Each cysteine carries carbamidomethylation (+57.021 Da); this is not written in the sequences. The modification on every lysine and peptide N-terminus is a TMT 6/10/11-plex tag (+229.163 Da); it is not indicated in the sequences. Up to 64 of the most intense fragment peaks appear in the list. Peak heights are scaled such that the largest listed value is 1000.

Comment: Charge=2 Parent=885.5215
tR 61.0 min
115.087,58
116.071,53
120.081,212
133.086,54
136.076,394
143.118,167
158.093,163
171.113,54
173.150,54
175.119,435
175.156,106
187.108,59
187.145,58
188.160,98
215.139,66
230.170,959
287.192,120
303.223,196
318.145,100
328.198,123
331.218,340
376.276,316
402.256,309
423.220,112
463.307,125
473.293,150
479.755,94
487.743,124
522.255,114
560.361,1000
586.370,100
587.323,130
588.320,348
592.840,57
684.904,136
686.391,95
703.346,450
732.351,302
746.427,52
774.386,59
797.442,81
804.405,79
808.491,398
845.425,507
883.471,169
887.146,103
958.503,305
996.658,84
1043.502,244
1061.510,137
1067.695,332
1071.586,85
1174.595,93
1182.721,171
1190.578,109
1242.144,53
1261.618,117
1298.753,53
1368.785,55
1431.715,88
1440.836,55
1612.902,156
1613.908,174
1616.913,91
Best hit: TAADDAALLLAGLGLR
Reliability: high, 99%
Modified residues: only the fixed ones
Molecular formula: C75[13C]4H137N20[15N]O24
Calculated mass: 1769.0250 Da
Precursor mass error: +2.0 ppm
Cleavages seen: 11 of 15
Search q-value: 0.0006
Species: Mus musculus
Neutral mass: 1769.028 Da
Assigned peaks: {"230.17": "intact tag", "845.43": "b7", "703.35": "b5", "175.12": "y1", "588.32": "b4", "331.22": "b1", "1067.70": "y11", "402.26": "b2", "958.50": "b8", "303.22": "a1", "1182.72": "y12", "158.09": "y1-NH3", "473.29": "b3", "328.20": "y3-NH3", "586.37": "y6", "1071.59": "b9", "996.66": "y10", "774.39": "b6", "1368.79": "y14"}

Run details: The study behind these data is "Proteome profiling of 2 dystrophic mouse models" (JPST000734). The sample under study is from Mus musculus. Experimental condition: strain: C57BL/6 background; material: tibialis anterior muscle; health: mixed: healthy and Duchenne muscular dystrophy models; multiplexed genotypes: wild type, mdx, mdx52 (3 mice each); fraction: IEF fraction 22. Protease: trypsin. Recorded with HCD fragmentation (instrument: Q Exactive).